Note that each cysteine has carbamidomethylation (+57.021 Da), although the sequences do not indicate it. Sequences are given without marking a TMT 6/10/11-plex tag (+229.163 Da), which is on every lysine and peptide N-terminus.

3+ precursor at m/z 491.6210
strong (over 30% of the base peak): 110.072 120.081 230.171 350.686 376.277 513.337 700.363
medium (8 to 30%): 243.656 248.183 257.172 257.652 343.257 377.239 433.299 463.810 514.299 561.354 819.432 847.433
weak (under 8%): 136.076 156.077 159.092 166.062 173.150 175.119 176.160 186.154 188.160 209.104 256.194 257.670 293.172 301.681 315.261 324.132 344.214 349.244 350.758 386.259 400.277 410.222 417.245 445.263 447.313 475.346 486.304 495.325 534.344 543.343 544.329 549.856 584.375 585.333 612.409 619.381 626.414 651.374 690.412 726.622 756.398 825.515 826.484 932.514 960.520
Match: FHADFIHK
Match confidence: very strong
Not ruled out: -
Modifications: only the fixed ones | Chemical formula: C65[13C]8H107N15[15N]2O15 | Monoisotopic mass: 1471.8342 Da | Backbone bonds with an ion: 7 of 7 | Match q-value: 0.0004 | Protein match: Serine hydrolase BPHL (BPHL, Q86WA6) | Protein positions: 250-257 | Taxon: Homo sapiens | Observed mass: 1471.841 Da
Annotation: immonium H = 110.072, y1 = 376.277, whole tag = 230.171, b4^2 = 350.686, y2 = 513.337, immonium F = 120.081, b4 = 700.363, y2^2 = 257.172, b2^2 = 257.652, b1 = 377.239, b2 = 514.299, b5 = 847.433, a5 = 819.432, b3^2 = 293.172, y3 = 626.414, a2 = 486.304, internal-HAD = 324.132, b3 = 585.333, a1 = 349.244, internal-HA = 209.104, y2-H2O = 495.325, b6 = 960.520

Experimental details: Source species: Homo sapiens. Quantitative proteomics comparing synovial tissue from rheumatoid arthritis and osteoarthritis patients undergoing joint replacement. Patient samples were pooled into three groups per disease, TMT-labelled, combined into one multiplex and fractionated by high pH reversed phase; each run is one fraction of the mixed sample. The sample: run type: fraction series; material: synovial tissue; mixed groups: rheumatoid arthritis pools and osteoarthritis pools; extract: high pH reversed-phase peptide fraction. The peptides come from proteins digested with trypsin. Fragmentation: HCD; instrument: Q Exactive.